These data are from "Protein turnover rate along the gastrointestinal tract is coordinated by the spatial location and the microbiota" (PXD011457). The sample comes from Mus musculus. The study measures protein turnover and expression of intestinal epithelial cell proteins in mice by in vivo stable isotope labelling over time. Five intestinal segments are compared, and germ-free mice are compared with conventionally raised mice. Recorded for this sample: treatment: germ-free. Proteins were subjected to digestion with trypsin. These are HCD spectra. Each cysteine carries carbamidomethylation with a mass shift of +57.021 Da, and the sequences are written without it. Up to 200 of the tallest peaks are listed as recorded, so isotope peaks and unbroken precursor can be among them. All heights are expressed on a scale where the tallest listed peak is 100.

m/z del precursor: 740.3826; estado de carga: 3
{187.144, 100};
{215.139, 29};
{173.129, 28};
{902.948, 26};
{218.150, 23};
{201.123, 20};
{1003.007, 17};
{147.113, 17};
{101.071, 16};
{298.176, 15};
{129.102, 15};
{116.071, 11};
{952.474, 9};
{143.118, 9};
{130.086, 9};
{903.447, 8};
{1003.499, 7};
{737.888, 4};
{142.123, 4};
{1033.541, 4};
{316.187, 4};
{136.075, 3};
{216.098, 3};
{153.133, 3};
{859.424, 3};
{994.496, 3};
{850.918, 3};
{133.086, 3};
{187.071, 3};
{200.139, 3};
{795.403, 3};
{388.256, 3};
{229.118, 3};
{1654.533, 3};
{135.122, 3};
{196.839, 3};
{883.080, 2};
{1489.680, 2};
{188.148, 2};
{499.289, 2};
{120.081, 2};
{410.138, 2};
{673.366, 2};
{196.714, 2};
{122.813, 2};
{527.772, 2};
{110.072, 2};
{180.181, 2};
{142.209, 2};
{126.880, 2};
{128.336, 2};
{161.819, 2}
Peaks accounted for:
187.14: a2
215.14: b2
902.95: y17++
218.15: y2
201.12: y2-NH3
1003.01: y19++
147.11: y1
101.07: Imm-Q
298.18: b3-H2O
129.10: y1-H2O
952.47: y18++
130.09: y1-NH3
903.45: y17++ iso1
737.89: y14++
1033.54: y10
316.19: b3
216.10: int(SQ)
859.42: y16++
994.50: y19-NH3++
850.92: y16-NH3++
187.07: int(EG)
200.14: y2-H2O
795.40: y15++
388.26: y4
188.15: a2 iso1
499.29: y5-NH3
673.37: y13++
ID: TITVSQDEGVRPSTTMQGLAK
Probability correct: 99%
Modified residues: none | Elemental formula: C92H159N27O34S | Explained intensity: 77% | Bonds covered: 11 of 20 | Measured neutral mass: 2218.126 Da | Residues the ladder does not order: T1-I2, G9-R11, P12-Q17, G18-L19